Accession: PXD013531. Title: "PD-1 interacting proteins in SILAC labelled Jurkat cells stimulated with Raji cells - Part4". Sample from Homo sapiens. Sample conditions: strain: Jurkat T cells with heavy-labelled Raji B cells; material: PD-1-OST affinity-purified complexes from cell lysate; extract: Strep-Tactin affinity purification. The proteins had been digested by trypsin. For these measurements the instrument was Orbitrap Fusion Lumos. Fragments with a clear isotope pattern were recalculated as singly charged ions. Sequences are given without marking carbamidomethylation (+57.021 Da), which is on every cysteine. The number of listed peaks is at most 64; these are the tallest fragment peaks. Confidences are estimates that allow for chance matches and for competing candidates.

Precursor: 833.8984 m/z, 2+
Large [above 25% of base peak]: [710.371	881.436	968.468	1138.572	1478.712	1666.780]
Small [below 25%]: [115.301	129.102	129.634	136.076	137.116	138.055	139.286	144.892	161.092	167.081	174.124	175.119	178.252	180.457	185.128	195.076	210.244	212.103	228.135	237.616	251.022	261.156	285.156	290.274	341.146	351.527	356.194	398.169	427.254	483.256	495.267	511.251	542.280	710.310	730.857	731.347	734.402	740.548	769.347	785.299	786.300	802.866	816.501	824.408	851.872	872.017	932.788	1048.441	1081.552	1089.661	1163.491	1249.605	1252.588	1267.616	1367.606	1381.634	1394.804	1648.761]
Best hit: TSPNEGLSGNPADLER(+10)
Match confidence: almost certain
Could also be: -
Bond coverage: 11 of 15; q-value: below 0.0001; Precursor neutral mass: 1665.782 Da; Residues whose order the peaks leave open: T1-S2, P3-N4, P11-A12, L14-E15
Interpreted peaks: 1478.71 y14 | 968.47 y9 | 1138.57 y11 | 881.44 y8 | 710.37 y6 | 1267.62 y12 | 341.15 int. PNE | 427.25 y3 | 1081.55 y10 | 212.10 int. PN | 824.41 y7 | 731.35 y14-NH3++ | 542.28 y4 | 185.13 y1 | 511.25 int. PNEGL | 730.86 y14-H2O++ | 161.09 a2 | 1249.61 y12-H2O | 398.17 int. PNEG